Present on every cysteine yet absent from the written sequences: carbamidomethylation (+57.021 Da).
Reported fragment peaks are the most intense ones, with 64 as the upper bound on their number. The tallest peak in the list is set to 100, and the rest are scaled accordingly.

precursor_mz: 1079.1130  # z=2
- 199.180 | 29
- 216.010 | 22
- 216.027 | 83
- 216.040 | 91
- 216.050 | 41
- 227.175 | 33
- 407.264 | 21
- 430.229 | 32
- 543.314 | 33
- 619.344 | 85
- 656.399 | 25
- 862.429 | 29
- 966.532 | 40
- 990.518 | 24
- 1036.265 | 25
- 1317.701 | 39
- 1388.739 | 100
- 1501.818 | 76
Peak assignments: {"199.180": "a2", "227.175": "b2", "407.264": "y3", "543.314": "b6", "619.344": "y5", "656.399": "b7", "862.429": "y7", "990.518": "y8", "1317.701": "y11", "1388.739": "y12", "1501.818": "y13"}
First choice: IITTGGIIAEVVKNEPDFLK (confidence 0.90)
Calculated mass: 2156.2093 Da | Mass error: +1.0 ppm | Matched intensity: 59% | Backbone bonds with an ion: 9 of 19 | From protein: Sec translocon accessory complex subunit YajC (yajC, B9L683) | Neutral mass: 2156.211 Da

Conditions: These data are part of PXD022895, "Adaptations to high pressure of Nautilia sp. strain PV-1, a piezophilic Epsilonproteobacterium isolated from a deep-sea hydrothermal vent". organism=Nautilia sp. PV-1. Experimental condition: strain: PV-1; material: cells; genome: NZ_CP026530. Enzyme: trypsin. The mass spectrometer was Q Exactive HF.